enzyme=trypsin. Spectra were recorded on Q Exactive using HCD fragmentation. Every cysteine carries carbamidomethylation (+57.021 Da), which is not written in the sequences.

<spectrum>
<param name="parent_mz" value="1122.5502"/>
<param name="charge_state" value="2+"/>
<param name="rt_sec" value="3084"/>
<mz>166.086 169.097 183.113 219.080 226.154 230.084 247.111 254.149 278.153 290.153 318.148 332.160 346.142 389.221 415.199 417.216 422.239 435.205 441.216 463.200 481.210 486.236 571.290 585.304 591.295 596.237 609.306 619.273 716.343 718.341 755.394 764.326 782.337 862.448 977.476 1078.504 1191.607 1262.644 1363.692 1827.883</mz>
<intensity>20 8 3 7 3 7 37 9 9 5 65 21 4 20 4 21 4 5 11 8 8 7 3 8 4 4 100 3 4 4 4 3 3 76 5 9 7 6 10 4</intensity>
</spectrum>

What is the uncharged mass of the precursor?
2243.086 Da, the result of (m/z minus 1.00728) times 2.

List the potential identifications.
VM[Oxidation]AVYDSVTAITDPGVPAYMK
Conf.: 99%

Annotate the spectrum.
169.097: PA internal | 183.113: b2-CH4SO | 219.080: M[Oxidation]A internal | 247.111: b2 | 254.149: b3-CH4SO | 278.153: y2 | 290.153: a3 | 318.148: b3 | 332.160: PAY internal | 389.221: a4 | 417.216: b4 | 422.239: PGVPA internal | 441.216: y3 | 463.200: PAYM internal | 481.210: M[Oxidation]AVY internal | 585.304: PGVPAY internal | 609.306: y5 | 718.341: b7-CH4SO | 764.326: b7-H2O | 782.337: b7 | 862.448: y8 | 977.476: y9 | 1191.607: y11 | 1262.644: y12 | 1363.692: y13 | 1827.883: y17